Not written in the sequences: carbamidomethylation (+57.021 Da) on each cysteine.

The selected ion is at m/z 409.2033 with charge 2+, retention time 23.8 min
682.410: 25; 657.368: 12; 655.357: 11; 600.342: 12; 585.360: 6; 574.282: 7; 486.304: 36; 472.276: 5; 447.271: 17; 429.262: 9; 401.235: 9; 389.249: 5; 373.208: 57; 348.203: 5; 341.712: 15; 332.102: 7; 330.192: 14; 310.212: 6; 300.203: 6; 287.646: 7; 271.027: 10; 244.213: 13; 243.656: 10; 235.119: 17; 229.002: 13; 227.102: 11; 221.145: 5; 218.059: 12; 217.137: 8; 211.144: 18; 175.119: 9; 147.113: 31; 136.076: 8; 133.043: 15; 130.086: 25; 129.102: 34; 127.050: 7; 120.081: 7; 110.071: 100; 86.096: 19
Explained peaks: Imm-L/I = 86.096, a1+ = 133.043, y1+ = 175.119, b2+ = 218.059, y4++ = 243.656, b3+ = 332.102, y3+ = 389.249, y4+ = 486.304, y5+ = 600.342, y6+ = 657.368
Suggested sequence: CGNPITR
Confidence: 99%
Close rivals: none
Mods: only the fixed ones
Elemental formula: C32H56N12O11S
Matched intensity: 21%
Cleavages seen: 5 of 6
Protein match: LIM zinc finger domain containing protein (EHI_030800, B1N3B2)
Position in protein: 37-43
Species: Entamoeba histolytica
Precursor neutral mass: 816.392 Da
Order not fixed by the main ion series: I5-T6

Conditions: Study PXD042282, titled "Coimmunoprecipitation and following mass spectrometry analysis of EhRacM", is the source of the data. Sample species: Entamoeba histolytica HM-1:IMSS. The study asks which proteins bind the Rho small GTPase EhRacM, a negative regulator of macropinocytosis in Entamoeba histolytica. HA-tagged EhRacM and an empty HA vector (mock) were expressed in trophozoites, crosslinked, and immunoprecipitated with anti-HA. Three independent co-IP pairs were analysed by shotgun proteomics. Recorded for this sample: strain: HM-1:IMSS; material: trophozoites; genotype: HA-EhRacM overexpression; treatment: DSP crosslinking; medium: BIS medium; extract: anti-HA co-immunoprecipitation eluate. Proteins were cut into peptides with trypsin. Mass spectrometer: Orbitrap Fusion Lumos.